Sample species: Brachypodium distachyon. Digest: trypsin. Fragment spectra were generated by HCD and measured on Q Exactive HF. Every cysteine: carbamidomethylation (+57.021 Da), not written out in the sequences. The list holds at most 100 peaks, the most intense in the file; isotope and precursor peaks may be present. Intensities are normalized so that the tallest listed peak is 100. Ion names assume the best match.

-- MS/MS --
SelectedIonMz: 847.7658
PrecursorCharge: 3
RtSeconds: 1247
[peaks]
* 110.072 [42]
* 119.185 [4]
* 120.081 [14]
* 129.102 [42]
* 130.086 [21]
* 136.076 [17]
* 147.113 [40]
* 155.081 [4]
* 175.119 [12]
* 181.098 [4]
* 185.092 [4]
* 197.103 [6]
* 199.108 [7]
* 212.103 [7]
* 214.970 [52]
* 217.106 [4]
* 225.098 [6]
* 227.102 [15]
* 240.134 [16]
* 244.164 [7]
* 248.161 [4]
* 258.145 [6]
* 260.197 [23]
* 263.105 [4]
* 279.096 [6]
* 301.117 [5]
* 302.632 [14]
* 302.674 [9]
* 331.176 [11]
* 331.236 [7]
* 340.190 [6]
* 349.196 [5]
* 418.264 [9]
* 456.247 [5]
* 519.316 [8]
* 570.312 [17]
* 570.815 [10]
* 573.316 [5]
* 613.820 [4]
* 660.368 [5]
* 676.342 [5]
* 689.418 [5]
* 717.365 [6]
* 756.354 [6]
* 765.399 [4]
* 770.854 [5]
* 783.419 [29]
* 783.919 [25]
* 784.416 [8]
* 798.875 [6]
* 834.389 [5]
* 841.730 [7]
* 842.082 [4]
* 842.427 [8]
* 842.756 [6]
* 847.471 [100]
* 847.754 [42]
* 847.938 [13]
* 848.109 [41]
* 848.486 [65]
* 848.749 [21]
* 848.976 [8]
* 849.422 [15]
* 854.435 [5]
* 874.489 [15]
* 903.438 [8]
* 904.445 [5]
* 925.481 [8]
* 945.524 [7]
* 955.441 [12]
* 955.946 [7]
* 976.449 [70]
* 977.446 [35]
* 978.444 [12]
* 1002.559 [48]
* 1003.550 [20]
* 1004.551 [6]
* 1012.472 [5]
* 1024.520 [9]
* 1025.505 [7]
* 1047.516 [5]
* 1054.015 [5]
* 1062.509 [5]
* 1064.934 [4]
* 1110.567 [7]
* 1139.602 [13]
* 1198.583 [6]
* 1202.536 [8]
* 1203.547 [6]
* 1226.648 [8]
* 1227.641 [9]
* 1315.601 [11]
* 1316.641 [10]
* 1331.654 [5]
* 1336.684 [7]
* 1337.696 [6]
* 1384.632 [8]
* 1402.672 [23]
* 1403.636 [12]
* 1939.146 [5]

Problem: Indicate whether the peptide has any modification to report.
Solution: Modifications to report: none.

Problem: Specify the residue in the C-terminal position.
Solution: Lysine, K.

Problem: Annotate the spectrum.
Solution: 147.113 -> y_1, 260.197 -> y_2, 331.236 -> y_3, 418.264 -> y_4, 519.316 -> y_5, 689.418 -> y_7, 874.489 -> y_9, 945.524 -> y_10, 1002.559 -> y_11, 1139.602 -> y_12, 570.312 -> y_12++, 1226.648 -> y_13, 613.820 -> y_13++, 783.419 -> y_16++, 301.117 -> b_4, 976.449 -> b_10, 1202.536 -> b_12, 1402.672 -> b_14, 798.875 -> b_16++, 834.389 -> b_17++, 955.441 -> b_20++, 1062.509 -> b_22++, 129.102 -> y_1-H2O, 130.086 -> y_1-NH3, 1384.632 -> b_14-H2O, 1054.015 -> b_22-NH3++, 842.082 -> p-NH3+++, 197.103 -> int SH-CO, 199.108 -> int PE-CO, 225.098 -> int SH, 227.102 -> int PE, 240.134 -> int GSL-H2O, 258.145 -> int GSL, 263.105 -> int FD, 110.072 -> imm(H), 120.081 -> imm(F), 570.815 -> y_12++ 13C, 783.919 -> y_16++ 13C, 784.416 -> y_16++ 13C2, 955.946 -> b_20++ 13C, 977.446 -> b_10 13C, 978.444 -> b_10 13C2, 1203.547 -> b_12 13C, 1227.641 -> y_13 13C

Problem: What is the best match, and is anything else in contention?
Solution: GGADGSLRFDPELSHGANAGLTSALK [99%]

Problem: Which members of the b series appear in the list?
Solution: b4, b10, b12, b14, b16, b17, b20 and b22.

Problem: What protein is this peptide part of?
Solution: L-ascorbate peroxidase (LOC100836984, I1IAH0), residues 123 to 148.

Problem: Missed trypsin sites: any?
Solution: The peptide has 1, after R8.